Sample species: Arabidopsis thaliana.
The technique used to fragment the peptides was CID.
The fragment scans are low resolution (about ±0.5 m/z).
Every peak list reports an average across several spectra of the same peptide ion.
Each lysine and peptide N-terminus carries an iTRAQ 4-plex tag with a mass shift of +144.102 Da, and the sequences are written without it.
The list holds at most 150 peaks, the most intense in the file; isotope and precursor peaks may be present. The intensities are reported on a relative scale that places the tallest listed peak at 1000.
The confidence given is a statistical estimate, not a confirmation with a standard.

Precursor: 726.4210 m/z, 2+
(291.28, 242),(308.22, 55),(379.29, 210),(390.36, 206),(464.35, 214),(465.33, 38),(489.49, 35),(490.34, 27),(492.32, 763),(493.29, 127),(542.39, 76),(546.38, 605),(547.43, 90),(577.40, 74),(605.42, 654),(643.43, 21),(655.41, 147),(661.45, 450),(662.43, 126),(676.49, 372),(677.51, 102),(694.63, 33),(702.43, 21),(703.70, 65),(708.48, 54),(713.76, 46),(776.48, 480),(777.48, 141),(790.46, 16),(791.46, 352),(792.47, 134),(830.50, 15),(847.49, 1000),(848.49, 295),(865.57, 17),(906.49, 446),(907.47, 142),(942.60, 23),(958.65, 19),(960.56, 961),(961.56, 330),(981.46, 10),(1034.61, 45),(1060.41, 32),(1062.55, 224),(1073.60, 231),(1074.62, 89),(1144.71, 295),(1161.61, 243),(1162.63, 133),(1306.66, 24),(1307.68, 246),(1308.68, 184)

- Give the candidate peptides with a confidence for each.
  YAILADDGVVK - almost certain, 99%

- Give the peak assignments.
  y1 at 291.28, b1 at 308.22, b2 at 379.29, y2 at 390.36, a3 at 464.35, y3 at 489.49, b3 at 492.32, b3 isotope at 493.29, y4 at 546.38, y4 isotope at 547.43, a4 at 577.40, b4 at 605.42, y5-H2O at 643.43, y5 at 661.45, y5 isotope at 662.43, b5 at 676.49, b5 isotope at 677.51, y6 at 776.48, y6 isotope at 777.48, b6 at 791.46, b6 isotope at 792.47, y7-NH3 at 830.50, y7 at 847.49, y7 isotope at 848.49, b7 at 906.49, b7 isotope at 907.47, y8-H2O at 942.60, y8 at 960.56, y8 isotope at 961.56, a9 at 1034.61, b9 at 1062.55, y9 at 1073.60, y9 isotope at 1074.62, y10 at 1144.71, b10 at 1161.61, b10 isotope at 1162.63

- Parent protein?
  Peroxiredoxin-2E, chloroplastic (PRXIIE, Q949U7), residues 202 to 212.

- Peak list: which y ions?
  y1, y2, y3, y4, y5, y6, y7, y8, y9 and y10.